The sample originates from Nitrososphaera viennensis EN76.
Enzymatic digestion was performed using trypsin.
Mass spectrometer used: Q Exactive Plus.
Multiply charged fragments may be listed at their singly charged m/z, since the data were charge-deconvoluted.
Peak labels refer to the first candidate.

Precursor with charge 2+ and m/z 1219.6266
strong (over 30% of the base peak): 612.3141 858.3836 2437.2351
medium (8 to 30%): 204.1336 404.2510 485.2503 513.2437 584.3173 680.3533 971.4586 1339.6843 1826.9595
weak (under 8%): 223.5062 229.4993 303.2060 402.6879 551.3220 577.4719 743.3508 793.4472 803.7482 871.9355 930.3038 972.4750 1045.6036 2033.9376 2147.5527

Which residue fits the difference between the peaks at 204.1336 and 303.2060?
The distance between the peaks is 99.0724, which fits the residue mass of valine (V), 99.0684.

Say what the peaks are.
204.1336,y2
303.2060,y3
404.2510,y4
485.2503,a4
513.2437,b4
551.3220,y5
584.3173,y10 2+
612.3141,b5
680.3533,y6
743.3508,b6
793.4472,y7
858.3836,b7
971.4586,b8
1339.6843,y12
1826.9595,y16

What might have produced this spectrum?
IFDHVMDLKGDFQVLEFTVGK (99%)

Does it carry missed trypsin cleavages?
Number missed: 1, directly after K9.

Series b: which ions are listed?
b4, b5, b6, b7 and b8.

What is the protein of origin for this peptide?
Ornithine cyclodeaminase (NVIE_014030, A0A060HJE4), residues 25 to 45.

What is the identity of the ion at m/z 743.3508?
m/z 743.3508 is identified as b6, representing the first 6 residues (IFDHVM), charge 1+.